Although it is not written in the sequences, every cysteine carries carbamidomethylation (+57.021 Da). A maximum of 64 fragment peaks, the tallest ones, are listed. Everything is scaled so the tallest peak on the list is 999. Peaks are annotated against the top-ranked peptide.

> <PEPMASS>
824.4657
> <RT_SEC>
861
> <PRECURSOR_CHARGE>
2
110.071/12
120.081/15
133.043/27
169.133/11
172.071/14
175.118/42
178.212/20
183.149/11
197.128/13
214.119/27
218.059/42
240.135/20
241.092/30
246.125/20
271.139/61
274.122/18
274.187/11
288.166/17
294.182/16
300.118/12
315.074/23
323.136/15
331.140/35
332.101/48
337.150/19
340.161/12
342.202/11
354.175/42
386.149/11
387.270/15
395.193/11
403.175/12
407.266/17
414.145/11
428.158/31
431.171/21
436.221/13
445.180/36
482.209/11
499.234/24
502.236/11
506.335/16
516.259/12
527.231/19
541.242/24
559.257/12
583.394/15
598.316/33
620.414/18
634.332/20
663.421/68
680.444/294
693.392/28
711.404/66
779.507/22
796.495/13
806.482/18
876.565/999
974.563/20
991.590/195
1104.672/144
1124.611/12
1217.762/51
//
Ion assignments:
ion	m/z
Imm-C(cam)	133.043
int PV-CO	169.133
int NG	172.071
y1	175.118
int PV	197.128
b2	214.119
int GC	218.059
int CL-CO	246.125
b3	271.139
int CL	274.122
y2	274.187
int PVP	294.182
int GCL	331.140
int NGC	332.101
int LLD	342.202
y3	387.270
a4	403.175
int PPVL	407.266
b4-NH3	414.145
b4	431.171
int CLLD	502.236
int PPVLV	506.335
b5-NH3	527.231
y5	583.394
y6-NH3	663.421
y6	680.444
y7	779.507
y8	876.565
y9-NH3	974.563
y9	991.590
y10	1104.672
y11	1217.762
Rank 1: VNGCLLDPVPPVLVR (0.99)
PTMs: only the fixed ones
Molecular formula: C74H126N20O20S
Theoretical neutral mass: 1646.9178 Da
Precursor error: -0.6 ppm
Matched intensity: 78%
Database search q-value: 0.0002
Neutral mass: 1646.917 Da
Order taken from the database: V1-N2, P11-V12

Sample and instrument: Digestion protease: trypsin. Spectra were acquired on Orbitrap Fusion Lumos.